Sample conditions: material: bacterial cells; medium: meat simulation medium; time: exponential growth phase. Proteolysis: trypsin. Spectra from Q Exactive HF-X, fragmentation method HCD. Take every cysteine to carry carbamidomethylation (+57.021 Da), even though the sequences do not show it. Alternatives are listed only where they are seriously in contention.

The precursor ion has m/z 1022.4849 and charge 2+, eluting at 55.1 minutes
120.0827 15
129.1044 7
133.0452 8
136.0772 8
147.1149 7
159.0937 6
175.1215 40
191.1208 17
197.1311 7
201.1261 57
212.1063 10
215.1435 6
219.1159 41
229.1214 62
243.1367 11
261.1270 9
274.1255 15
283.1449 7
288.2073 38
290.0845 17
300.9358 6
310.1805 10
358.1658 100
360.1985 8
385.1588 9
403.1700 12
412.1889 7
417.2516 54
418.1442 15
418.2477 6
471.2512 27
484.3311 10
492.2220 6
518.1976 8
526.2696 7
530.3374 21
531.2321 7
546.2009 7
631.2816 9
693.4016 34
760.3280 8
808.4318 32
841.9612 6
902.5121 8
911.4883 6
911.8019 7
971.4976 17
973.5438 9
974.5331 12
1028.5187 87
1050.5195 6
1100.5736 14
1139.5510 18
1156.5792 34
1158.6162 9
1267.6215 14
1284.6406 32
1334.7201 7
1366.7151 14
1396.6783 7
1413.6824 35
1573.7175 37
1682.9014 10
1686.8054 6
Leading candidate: DLELCEQQGYDYIEIR - confident, 99%
Mods: only the fixed ones
Theoretical neutral mass: 2042.9255 Da
Precursor error: +14.5 ppm
Matched intensity: 73%
Bonds covered: 14 of 15
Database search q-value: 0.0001
Precursor neutral mass: 2042.955 Da
Residues the ladder does not order: D1-L2
What each peak is: 358.1658 -> b3 | 1028.5187 -> y8 | 229.1214 -> b2 | 201.1261 -> a2 | 417.2516 -> y3 | 175.1215 -> y1 | 288.2073 -> y2 | 1573.7175 -> y12 | 1413.6824 -> y11 | 1156.5792 -> y9 | 693.4016 -> y5 | 1284.6406 -> y10 | 808.4318 -> y6 | 471.2512 -> b4 | 530.3374 -> y4 | 1139.5510 -> y9-NH3 | 971.4976 -> y7 | 290.0845 -> internal CE | 274.1255 -> internal LC | 418.1442 -> internal CEQ | 1267.6215 -> y10-NH3 | 403.1700 -> internal ELC | 243.1367 -> internal LE | 631.2816 -> b5 | 385.1588 -> internal ELC-H2O | 133.0452 -> C(cam) immonium | 136.0772 -> Y immonium | 760.3280 -> b6 | 531.2321 -> internal LCEQ | 215.1435 -> internal LE-CO | 1686.8054 -> y13